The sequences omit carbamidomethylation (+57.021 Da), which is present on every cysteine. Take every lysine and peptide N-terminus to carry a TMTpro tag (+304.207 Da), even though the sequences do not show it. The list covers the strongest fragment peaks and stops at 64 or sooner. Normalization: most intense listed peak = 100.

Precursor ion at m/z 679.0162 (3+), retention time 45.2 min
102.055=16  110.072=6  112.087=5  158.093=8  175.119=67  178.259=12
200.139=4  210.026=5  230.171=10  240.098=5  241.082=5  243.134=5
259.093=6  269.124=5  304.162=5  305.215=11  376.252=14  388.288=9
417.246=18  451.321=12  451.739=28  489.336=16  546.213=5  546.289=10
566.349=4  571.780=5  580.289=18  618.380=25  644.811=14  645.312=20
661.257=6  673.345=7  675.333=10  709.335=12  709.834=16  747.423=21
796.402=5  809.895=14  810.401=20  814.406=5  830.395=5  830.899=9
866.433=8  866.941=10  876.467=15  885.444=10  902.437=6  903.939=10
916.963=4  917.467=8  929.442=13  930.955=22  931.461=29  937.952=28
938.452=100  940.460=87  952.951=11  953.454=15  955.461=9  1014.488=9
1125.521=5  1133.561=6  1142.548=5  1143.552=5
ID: ALEEEQEAREELER - 0.99
Modified residues: only the fixed ones; Calculated monoisotopic mass: 2034.0190 Da; Precursor error: +3.8 ppm; Share of listed intensity explained: 58%; From protein: Myosin-14 (Myh14, Q6URW6); Location: 1512-1525; Protein's organism: Mus musculus; Neutral mass: 2034.027 Da
Marked peaks:
102.055=16 [E immonium]  110.072=6 [?]  112.087=5 [R-NH3 immonium]  158.093=8 [y1-NH3]  175.119=67 [y1]  178.259=12 [?]
200.139=4 [?]  210.026=5 [?]  230.171=10 [?]  240.098=5 [?]  241.082=5 [int EE-H2O]  243.134=5 [int LE]
259.093=6 [int EE]  269.124=5 [?]  304.162=5 [y2]  305.215=11 [cleaved tag]  376.252=14 [b1]  388.288=9 [?]
417.246=18 [y3]  451.321=12 [?]  451.739=28 [y7++]  489.336=16 [b2]  546.213=5 [?]  546.289=10 [y4]
566.349=4 [?]  571.780=5 [y9-NH3++]  580.289=18 [y9++]  618.380=25 [b3]  644.811=14 [y10++]  645.312=20 [y10++ M+1]
661.257=6 [?]  673.345=7 [p-NH3+++]  675.333=10 [y5]  709.335=12 [y11++]  709.834=16 [y11++ M+1]  747.423=21 [b4]
796.402=5 [?]  809.895=14 [b11++]  810.401=20 [b11++ M+1]  814.406=5 [y6-NH3]  830.395=5 [y13++]  830.899=9 [y13++ M+1]
866.433=8 [b12++]  866.941=10 [b12++ M+1]  876.467=15 [b5]  885.444=10 [y7-NH3]  902.437=6 [?]  903.939=10 [?]
916.963=4 [?]  917.467=8 [?]  929.442=13 [?]  930.955=22 [b13++]  931.461=29 [b13++ M+1]  937.952=28 [?]
938.452=100 [?]  940.460=87 [?]  952.951=11 [?]  953.454=15 [?]  955.461=9 [?]  1014.488=9 [y8-NH3]
1125.521=5 [?]  1133.561=6 [b7]  1142.548=5 [y9-NH3]  1143.552=5 [y9-NH3 M+1]

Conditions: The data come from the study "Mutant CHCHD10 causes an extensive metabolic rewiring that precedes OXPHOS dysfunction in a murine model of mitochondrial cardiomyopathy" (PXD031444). The sample is from Mus musculus. Sample details: material: heart. Digest: trypsin. The measurements used Orbitrap Fusion Lumos as the mass spectrometer and HCD for fragmentation.